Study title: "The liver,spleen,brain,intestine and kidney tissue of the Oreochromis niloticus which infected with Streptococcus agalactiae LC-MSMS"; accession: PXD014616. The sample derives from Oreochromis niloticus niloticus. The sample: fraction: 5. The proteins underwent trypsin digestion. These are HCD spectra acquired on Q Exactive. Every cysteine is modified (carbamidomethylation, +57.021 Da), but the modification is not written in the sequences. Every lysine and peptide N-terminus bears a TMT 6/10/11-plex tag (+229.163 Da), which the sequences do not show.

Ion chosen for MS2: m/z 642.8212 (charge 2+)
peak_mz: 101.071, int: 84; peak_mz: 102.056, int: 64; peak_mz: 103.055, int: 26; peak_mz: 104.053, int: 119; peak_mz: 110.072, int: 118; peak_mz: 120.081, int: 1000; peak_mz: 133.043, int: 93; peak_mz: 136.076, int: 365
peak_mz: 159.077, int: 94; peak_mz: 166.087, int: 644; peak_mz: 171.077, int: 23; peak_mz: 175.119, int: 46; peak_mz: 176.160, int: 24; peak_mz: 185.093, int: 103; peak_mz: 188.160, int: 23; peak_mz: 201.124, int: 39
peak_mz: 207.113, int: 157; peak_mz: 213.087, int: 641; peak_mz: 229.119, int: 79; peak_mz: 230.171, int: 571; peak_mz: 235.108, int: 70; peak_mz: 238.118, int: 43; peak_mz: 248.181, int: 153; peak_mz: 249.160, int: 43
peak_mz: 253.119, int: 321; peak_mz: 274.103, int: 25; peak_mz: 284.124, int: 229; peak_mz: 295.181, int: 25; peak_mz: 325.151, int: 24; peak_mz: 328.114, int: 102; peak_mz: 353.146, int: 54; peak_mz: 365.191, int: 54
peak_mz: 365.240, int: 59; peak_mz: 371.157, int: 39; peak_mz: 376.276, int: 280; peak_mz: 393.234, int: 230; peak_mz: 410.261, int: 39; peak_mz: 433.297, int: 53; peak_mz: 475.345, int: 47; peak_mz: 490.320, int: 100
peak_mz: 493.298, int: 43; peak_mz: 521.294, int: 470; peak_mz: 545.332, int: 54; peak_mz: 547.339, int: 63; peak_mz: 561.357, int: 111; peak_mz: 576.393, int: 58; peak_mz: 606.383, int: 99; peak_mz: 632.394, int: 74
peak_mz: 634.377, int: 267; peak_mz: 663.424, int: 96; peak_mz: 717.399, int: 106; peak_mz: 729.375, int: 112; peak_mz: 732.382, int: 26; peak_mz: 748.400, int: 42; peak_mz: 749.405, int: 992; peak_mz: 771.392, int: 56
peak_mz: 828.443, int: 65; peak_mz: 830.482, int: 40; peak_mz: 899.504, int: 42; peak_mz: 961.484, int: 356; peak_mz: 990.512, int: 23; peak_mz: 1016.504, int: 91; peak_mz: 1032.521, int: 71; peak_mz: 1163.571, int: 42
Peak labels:
m/z 166.087: y1 +F
m/z 253.119: y2 +S
m/z 393.234: b1 +Y
m/z 521.294: b2 +Q
m/z 634.377: b3 +I
m/z 749.405: b4 +D
m/z 961.484: b6 +PD
m/z 1032.521: b7 +A
m/z 235.108: y2-H2O
m/z 732.382: b4-NH3
m/z 828.443: b5-H2O
m/z 365.240: a1
m/z 493.298: a2
m/z 606.383: a3
m/z 159.077: int(AS)
m/z 185.093: int(DP-CO)
m/z 201.124: int(ID-CO)
m/z 213.087: int(DP)
m/z 229.119: int(ID)
m/z 274.103: int(DAS)
m/z 284.124: int(PDA)
m/z 328.114: int(DPD)
m/z 371.157: int(PDAS)
m/z 101.071: imm(Q)
m/z 120.081: imm(F)
m/z 136.076: imm(Y)
m/z 230.171: intact tag
Ranked matches:
#1 YQIDPDASF (0.99)
Theoretical neutral mass: 1283.6237 Da; Precursor mass error: +3.2 ppm; Intensity explained: 73%; Bond coverage: 7 of 8; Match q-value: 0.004; Protein: Non-selective voltage-gated ion channel VDAC1 (VDAC1, A0A669B5T5); Protein positions: 260-268; Species: Oreochromis niloticus; Precursor neutral mass: 1283.628 Da; Order taken from the database: P5-D6